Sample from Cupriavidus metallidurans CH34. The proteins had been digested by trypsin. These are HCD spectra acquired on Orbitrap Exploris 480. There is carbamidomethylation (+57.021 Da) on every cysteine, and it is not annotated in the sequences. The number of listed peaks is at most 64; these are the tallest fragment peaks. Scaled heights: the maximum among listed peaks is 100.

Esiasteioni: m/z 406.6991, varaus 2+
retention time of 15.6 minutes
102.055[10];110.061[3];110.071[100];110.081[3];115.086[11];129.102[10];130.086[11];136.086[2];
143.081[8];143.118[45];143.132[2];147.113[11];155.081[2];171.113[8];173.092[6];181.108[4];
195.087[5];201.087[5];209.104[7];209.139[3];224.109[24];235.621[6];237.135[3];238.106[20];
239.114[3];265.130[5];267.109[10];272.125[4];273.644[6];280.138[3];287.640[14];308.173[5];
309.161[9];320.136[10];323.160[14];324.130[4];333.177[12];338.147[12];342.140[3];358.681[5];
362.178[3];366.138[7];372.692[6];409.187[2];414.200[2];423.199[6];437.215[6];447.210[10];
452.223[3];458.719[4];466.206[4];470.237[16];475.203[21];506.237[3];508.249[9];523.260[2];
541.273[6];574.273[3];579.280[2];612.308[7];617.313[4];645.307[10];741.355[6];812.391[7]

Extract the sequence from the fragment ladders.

Precursor: m/z 406.6991; charge: 2+; neutral mass: 811.384 Da.

Take water plus a proton (19.018) as the start and read the y series from the C-terminus:
y1 147.113: +128.095 = K
y 333.177: +186.064 = a gap consistent with W, or A + D, or E + G
y 470.237: +137.060 = H
y 541.273: +71.036 = A
y 612.308: +71.035 = A
y 741.355: +129.047 = E
What remains between the final y ion and the whole peptide (MH+)? 71.04 = A

b ions in order from the N-terminus, measured from a proton (1.007):
b2 201.087: +200.080 = a gap consistent with A + E
b3 272.125: +71.038 = A

That gives AEAAH[186.064]K; these steps do not settle the rest.

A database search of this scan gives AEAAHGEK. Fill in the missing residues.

GE accounts for the 186.064 gap (calc. 186.064).
Calculated mass 811.382 Da; observed 811.384 Da.

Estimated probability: 0.99
Annotated peaks:
* 147.113 = y(1)
* 333.177 = y(3)
* 470.237 = y(4)
* 235.621 = y(4)++
* 541.273 = y(5)
* 612.308 = y(6)
* 741.355 = y(7)
* 201.087 = b(2)
* 272.125 = b(3)
* 129.102 = y(1)-H2O
* 130.086 = y(1)-NH3
* 452.223 = y(4)-H2O
* 523.260 = y(5)-H2O
* 362.178 = y(7)-H2O++
* 173.092 = a(2)
* 812.391 = parent
* 280.138 = internal-AAH
* 324.130 = internal-HGE
* 102.055 = imm. E
* 110.071 = imm. H